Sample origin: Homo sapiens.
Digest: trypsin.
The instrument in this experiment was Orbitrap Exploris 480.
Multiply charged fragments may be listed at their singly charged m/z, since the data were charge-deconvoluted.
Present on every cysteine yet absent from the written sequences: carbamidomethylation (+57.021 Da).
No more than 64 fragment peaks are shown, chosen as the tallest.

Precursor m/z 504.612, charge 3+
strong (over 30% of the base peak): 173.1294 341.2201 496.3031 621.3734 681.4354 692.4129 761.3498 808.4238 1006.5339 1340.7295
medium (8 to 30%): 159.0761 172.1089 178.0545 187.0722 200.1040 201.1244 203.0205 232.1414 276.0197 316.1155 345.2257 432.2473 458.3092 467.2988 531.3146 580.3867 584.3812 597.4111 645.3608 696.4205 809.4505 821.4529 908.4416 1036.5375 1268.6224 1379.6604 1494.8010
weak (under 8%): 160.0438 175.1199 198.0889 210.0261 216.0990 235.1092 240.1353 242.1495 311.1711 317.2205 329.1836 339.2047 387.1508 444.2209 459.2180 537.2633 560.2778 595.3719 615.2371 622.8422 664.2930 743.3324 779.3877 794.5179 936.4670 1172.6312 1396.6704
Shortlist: unidentified
Measured neutral mass: 1510.814 Da